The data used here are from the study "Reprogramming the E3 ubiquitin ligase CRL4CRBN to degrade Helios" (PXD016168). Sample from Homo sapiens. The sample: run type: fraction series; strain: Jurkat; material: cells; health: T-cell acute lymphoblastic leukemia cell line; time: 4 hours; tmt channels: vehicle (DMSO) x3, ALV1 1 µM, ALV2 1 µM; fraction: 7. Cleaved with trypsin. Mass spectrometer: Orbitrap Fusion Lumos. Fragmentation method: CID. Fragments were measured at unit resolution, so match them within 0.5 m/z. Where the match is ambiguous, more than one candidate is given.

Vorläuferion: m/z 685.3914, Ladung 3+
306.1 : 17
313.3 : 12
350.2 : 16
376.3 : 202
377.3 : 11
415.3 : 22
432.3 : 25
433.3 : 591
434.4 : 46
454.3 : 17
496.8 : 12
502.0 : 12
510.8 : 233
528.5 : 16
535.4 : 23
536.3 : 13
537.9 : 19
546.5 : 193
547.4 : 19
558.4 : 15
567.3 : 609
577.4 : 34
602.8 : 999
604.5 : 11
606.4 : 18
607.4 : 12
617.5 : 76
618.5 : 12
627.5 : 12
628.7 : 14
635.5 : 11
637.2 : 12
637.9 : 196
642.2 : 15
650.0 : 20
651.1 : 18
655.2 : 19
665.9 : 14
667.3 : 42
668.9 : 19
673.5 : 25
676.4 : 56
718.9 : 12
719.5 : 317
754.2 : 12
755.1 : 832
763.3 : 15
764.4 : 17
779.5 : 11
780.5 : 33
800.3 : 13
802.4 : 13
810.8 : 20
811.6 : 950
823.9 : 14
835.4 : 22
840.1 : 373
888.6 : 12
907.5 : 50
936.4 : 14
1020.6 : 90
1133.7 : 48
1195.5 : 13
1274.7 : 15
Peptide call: [TMT6plex]-YAIPTIDAEAYAIGK[TMT6plex]
P(correct): 90%
PTMs: a TMT 6/10/11-plex tag on the N-terminus and a TMT 6/10/11-plex tag on K15 | Elemental formula: C90[13C]8H154N18[15N]2O27 | Theoretical neutral mass: 2053.1501 Da | Precursor mass error: +1.1 ppm | Protein's organism: Homo sapiens | Observed mass: 2053.152 Da
Fragment annotation: 376.3: y1, 433.3: y2, 546.5: y3, 617.5: y4, 780.5: y5, 577.4: b3, 637.9: b10(2+), 719.5: b11(2+), 755.1: b12(2+), 811.6: b13(2+), 840.1: b14(2+), 415.3: y2-H2O, 377.3: y1 13C, 434.4: y2 13C, 547.4: y3 13C, 618.5: y4 13C